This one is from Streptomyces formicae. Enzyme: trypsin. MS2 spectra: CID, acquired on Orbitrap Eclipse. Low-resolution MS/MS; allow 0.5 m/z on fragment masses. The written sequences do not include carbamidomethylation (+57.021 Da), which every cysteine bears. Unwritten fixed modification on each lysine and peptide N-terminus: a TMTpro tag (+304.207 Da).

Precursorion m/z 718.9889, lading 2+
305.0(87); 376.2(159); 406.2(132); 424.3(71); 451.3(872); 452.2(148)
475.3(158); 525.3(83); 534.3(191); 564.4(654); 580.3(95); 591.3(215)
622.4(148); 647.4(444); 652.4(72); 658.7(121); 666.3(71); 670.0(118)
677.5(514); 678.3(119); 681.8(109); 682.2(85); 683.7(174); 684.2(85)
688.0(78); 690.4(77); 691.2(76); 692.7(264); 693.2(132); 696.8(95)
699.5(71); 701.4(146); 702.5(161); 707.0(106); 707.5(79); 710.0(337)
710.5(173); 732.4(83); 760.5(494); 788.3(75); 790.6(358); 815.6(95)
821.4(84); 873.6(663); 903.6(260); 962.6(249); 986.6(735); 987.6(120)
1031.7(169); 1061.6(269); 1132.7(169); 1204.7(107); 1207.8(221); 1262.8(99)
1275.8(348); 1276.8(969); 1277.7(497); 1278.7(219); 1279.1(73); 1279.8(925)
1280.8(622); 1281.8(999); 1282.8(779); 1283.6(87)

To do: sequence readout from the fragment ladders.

Neutral mass 1435.963 Da (precursor m/z 718.9889, 2+).

Here is the y series, read from the C-terminus and starting from water plus a proton (19.018):
y1 451.3: +432.3 = K(+304.21)
y2 564.4: +113.1 = L/I
y3 677.5: +113.1 = L/I
y4 790.6: +113.1 = L/I
y5 903.6: +113.0 = L/I
y6 1031.7: +128.1 = Q
The last y ion falls 405.3 short of MH+, which corresponds to T with the terminal +304.21

b series, read from the N-terminus, starting from a proton (1.007):
b1 406.2: +405.2 = T with the terminal +304.21
b2 534.3: +128.1 = Q
b3 647.4: +113.1 = L/I
b4 760.5: +113.1 = L/I
b5 873.6: +113.1 = L/I
b6 986.6: +113.0 = L/I
Last b ion to whole peptide (MH+, less water): 432.4 = K(+304.21)

Assigned peptide TQLLLLK, theoretical mass 1435.962 Da. The ladders do not distinguish L from I.

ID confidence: 0.99
Marked peaks: y1 = 451.3; y2 = 564.4; y3 = 677.5; y4 = 790.6; y5 = 903.6; y6 = 1031.7; b1 = 406.2; b2 = 534.3; b3 = 647.4; b4 = 760.5; b5 = 873.6; b6 = 986.6; precursor-H2O²⁺ = 710.0; y1 isotope = 452.2; b6 isotope = 987.6